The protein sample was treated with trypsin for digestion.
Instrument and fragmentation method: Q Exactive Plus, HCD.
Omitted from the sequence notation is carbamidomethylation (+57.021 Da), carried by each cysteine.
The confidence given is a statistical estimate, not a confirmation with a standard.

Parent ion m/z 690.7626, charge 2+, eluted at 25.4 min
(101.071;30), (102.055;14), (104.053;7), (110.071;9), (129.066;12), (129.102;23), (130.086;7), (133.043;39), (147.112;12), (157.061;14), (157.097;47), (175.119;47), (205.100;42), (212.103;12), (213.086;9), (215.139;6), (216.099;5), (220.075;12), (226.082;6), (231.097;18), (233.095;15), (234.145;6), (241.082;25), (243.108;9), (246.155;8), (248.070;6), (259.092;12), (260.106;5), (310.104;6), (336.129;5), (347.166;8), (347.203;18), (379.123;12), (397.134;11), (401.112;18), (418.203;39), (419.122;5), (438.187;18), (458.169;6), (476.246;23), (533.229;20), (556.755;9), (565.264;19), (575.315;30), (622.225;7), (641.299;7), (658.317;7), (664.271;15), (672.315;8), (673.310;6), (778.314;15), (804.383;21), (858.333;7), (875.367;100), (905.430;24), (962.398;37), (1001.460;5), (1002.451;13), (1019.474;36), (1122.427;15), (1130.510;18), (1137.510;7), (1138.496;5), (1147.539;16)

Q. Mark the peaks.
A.
| m/z | ion |
|---|---|
| 175.119 | y1+ +R |
| 347.166 | y3+ +GD |
| 418.203 | y4+ +A |
| 533.229 | y5+ +D |
| 664.271 | y6+ +M |
| 778.314 | y7+ +N |
| 875.367 | y8+ +P |
| 438.187 | y8++ |
| 962.398 | y9+ +S |
| 1122.427 | y10+ +C |
| 259.092 | b2+ +EE |
| 419.122 | b3+ +C |
| 858.333 | y8-NH3+ |
| 241.082 | b2-H2O+ |
| 401.112 | b3-H2O+ |
| 102.055 | a1+ |
| 231.097 | a2+ |
| 458.169 | int. PNMD |
| 104.053 | immonium M |
| 133.043 | immonium C(cam) |

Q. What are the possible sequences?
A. EECSPNMDAGDR
How sure: 99%
Another precursor seems to contribute: TMQNTNDVETAR, charge 2, m/z 690.31; its peaks: b2+ 233.095, y2+ 246.155, y3+ 347.203, y4+ 476.246, y5+ 575.315, y7+ 804.383, y8+ 905.430, y9+ 1019.474, y10+ 1147.539